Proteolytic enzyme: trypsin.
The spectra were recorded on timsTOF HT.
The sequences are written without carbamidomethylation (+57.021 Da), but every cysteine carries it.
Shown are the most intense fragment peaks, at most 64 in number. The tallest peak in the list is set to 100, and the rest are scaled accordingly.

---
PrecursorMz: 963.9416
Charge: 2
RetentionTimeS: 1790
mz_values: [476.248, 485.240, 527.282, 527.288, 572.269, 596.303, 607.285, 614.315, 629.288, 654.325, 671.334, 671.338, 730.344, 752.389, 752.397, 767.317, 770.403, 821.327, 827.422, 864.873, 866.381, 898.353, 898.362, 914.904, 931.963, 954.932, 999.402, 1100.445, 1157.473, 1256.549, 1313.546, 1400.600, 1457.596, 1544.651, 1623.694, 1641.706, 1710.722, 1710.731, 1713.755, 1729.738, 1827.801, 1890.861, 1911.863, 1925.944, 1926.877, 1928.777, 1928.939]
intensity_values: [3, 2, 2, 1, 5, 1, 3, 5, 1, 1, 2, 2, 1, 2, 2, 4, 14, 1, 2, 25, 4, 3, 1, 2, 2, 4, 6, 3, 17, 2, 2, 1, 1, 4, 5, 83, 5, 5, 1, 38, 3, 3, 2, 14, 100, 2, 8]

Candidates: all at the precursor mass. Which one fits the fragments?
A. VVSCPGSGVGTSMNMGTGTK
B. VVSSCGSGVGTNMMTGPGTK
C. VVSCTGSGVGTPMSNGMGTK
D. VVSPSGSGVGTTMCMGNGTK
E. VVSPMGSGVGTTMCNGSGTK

D, sequence VVSPSGSGVGTTMCMGNGTK. Counting the matched b and y ions gives 3 for A, 3 for B, 4 for C, 20 for D and 4 for E.

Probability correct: 0.99
Fragment ions: 476.25: y5 | 527.28: b6 | 596.30: b7-H2O | 607.29: y6 | 614.32: b7 | 671.33: b8 | 752.40: b9-H2O | 767.32: y7 | 770.40: b9 | 827.42: b10 | 864.87: y18++ | 898.36: y8 | 954.93: precursor-H2O++ | 999.40: y9 | 1100.45: y10 | 1157.47: y11 | 1256.55: y12 | 1313.55: y13 | 1400.60: y14 | 1457.60: y15 | 1544.65: y16 | 1623.69: y17-H2O | 1641.71: y17 | 1710.72: y18-H2O | 1827.80: y19 | 1926.88: precursor